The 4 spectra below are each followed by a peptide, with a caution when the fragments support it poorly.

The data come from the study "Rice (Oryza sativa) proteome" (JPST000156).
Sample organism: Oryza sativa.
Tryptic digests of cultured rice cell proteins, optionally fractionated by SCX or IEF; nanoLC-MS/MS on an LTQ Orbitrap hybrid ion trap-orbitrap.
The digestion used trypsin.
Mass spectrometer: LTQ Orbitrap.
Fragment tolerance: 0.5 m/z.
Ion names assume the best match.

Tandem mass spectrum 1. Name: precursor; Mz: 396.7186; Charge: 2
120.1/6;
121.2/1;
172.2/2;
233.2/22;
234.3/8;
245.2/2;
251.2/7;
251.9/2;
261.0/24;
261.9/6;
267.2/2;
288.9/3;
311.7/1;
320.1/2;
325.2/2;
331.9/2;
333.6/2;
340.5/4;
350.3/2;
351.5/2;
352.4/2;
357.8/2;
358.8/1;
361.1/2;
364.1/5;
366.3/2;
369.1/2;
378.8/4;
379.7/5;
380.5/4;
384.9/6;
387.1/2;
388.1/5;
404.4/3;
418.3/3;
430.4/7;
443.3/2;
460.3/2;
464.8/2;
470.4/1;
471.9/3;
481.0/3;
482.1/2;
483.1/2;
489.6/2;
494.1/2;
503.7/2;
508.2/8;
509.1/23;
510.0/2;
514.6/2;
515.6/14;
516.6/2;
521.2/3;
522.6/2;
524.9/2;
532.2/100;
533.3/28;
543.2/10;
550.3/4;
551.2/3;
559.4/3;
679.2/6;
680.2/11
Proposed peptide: no peptide assigned

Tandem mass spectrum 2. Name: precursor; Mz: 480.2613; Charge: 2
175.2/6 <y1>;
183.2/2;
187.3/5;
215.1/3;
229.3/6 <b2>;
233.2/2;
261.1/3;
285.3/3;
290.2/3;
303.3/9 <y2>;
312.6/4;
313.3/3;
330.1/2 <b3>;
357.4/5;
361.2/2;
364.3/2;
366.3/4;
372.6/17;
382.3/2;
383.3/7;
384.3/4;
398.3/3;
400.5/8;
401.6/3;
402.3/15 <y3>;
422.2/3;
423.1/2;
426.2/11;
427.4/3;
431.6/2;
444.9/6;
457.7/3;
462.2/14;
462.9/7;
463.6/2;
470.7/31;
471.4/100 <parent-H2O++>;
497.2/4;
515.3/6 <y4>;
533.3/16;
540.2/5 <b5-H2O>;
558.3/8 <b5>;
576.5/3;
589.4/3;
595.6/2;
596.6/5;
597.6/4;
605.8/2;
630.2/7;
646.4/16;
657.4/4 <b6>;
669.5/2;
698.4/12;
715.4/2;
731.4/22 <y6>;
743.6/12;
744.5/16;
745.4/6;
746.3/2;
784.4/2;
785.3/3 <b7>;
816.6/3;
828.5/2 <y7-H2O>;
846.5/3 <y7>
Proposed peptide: LDTDIVQR
How sure: near certain

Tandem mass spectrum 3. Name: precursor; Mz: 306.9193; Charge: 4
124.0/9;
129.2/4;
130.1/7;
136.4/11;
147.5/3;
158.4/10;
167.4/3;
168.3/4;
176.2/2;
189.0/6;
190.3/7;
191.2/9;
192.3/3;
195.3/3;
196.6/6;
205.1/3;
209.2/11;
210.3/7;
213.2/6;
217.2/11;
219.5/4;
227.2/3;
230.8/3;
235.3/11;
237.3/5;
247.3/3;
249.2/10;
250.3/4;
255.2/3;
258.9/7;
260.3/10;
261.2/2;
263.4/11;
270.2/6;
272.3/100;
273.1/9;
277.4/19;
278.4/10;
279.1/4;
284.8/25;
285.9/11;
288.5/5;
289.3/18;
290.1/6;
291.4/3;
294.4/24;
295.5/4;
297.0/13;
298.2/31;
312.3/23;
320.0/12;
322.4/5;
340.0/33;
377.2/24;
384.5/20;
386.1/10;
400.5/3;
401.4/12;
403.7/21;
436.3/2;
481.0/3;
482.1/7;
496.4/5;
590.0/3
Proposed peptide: unknown

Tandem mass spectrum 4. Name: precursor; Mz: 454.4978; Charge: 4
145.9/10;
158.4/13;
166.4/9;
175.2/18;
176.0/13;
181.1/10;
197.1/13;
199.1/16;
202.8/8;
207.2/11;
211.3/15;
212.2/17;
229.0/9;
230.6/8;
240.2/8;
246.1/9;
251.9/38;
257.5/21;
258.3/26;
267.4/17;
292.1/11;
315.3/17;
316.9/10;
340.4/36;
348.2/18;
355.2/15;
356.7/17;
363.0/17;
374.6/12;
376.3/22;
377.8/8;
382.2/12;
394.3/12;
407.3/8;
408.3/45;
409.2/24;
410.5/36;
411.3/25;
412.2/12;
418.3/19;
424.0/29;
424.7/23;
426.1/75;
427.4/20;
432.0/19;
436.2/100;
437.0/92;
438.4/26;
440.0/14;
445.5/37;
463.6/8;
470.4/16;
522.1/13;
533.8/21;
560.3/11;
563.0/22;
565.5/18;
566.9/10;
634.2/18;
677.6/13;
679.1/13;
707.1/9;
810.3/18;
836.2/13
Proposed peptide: none found